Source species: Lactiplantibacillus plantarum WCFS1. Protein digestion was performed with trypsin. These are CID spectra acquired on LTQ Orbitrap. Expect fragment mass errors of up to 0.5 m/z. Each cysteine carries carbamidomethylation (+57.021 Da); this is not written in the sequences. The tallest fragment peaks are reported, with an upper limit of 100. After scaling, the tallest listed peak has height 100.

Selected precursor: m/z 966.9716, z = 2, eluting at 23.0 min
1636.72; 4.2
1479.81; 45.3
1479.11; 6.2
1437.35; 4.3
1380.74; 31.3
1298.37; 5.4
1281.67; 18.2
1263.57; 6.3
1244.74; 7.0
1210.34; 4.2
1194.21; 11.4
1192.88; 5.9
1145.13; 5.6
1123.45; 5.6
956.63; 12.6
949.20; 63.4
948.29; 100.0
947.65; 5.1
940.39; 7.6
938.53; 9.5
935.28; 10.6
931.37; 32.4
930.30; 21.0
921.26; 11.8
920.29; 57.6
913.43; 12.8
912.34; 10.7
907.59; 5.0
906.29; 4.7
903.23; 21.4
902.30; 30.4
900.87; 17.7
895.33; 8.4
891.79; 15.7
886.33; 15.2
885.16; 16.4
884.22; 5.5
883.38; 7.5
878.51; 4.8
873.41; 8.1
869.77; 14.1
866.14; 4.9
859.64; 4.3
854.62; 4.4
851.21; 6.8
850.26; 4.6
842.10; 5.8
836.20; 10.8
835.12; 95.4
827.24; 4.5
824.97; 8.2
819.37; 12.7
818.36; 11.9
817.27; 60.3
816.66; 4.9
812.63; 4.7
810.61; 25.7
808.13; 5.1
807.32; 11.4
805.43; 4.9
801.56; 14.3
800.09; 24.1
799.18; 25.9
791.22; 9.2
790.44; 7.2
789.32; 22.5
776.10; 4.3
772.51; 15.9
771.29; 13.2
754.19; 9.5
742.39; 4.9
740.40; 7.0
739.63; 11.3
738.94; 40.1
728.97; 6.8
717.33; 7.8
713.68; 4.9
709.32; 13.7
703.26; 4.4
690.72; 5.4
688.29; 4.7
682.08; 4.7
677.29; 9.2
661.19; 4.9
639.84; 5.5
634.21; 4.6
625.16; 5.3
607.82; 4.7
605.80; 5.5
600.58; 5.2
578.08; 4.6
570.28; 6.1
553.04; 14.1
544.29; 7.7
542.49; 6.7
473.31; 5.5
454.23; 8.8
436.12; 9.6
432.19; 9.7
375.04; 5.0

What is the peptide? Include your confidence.
1. TTTIHNAPDATSAVVGTYN	very high

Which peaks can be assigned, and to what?
454.23 (y4+); 810.61 (y8+); 866.14 (y17++); 739.63 (b7+); 1123.45 (b11+); 1281.67 (b13+); 1380.74 (b14+); 1479.81 (b15+); 819.37 (b8-NH3+); 1263.57 (b13-H2O+)

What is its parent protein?
Cell wall hydrolase/muramidase (acm2, F9URD9), residues 424 to 442.